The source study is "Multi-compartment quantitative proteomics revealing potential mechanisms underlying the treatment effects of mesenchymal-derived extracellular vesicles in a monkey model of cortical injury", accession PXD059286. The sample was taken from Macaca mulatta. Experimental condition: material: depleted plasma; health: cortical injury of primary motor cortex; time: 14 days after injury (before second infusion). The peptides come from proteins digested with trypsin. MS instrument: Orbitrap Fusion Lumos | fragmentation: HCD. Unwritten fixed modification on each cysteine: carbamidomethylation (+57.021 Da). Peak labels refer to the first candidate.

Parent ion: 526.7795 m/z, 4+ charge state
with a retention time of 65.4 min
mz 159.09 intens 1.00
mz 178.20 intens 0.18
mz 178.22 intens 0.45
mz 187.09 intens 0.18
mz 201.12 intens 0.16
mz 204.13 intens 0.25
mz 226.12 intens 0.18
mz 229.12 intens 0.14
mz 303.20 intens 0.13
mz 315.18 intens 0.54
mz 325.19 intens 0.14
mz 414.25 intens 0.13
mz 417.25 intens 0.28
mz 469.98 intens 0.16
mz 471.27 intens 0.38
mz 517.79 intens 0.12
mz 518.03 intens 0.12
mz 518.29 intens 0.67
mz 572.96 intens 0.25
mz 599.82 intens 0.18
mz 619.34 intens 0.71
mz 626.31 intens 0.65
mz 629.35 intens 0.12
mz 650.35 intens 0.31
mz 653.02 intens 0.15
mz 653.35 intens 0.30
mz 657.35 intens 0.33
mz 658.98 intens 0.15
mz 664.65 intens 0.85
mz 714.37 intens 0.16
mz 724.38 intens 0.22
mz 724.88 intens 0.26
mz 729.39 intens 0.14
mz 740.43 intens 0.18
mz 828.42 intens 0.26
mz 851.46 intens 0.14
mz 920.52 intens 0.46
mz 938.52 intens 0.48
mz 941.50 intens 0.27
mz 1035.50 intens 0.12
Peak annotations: y2+ at 204.13, y3+ at 303.20, y4+ at 417.25, y5+ at 518.29, y6+ at 619.34, y9+ at 1035.50, y13++ at 724.38, b4+ at 414.25, b5+ at 471.27, b6+ at 657.35, b7+ at 714.37, b8+ at 828.42, b9+ at 941.50, b11++ at 599.82, b12++ at 650.35, VT internal at 201.12, W immonium at 159.09, y13++ M+1 at 724.88
Hits:
- GRVTGWGNLKETWTTNVGK [very high, 99%]
Elemental formula: C93H146N28O28; Calculated monoisotopic mass: 2103.0861 Da; Error: +1.3 ppm; Share of listed intensity explained: 49%; Bonds covered: 14 of 18; Precursor neutral mass: 2103.089 Da